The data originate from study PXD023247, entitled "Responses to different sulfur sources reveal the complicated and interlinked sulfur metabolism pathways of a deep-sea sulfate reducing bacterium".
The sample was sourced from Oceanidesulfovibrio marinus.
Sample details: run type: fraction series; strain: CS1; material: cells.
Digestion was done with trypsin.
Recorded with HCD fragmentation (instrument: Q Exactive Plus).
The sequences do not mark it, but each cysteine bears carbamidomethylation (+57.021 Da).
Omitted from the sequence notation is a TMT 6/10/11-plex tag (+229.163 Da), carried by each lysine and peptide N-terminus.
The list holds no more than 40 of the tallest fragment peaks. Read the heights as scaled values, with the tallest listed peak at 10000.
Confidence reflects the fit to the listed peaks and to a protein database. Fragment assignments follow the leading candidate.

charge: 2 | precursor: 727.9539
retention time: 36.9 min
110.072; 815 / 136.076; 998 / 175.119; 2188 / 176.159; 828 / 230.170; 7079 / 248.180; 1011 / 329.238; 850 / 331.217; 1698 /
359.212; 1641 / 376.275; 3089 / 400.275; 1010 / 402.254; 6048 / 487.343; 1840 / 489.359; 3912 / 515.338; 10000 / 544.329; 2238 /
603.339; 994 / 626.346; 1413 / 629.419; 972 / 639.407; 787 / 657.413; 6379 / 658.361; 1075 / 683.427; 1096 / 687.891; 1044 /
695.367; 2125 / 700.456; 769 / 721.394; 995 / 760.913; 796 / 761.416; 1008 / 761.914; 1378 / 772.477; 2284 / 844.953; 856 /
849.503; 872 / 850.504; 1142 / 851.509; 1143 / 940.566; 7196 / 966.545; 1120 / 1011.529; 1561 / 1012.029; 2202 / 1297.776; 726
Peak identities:
376.28 y1+ +K
489.36 y2+ +L
772.48 y5+ +PAD
940.57 y7+ +PA
331.22 b1+ +T
402.25 b2+ +A
515.34 b3+ +I
683.43 b5+ +PA
851.51 b7+ +PA
966.55 b8+ +D
657.41 y4-H2O+
487.34 a3+
230.17 intact tag
Best hit: TAIPAPADLK
Confidence: 99%
Modifications: only the fixed ones
Calculated mass: 1453.8910 Da
Order taken from the database: P4-A5, P6-A7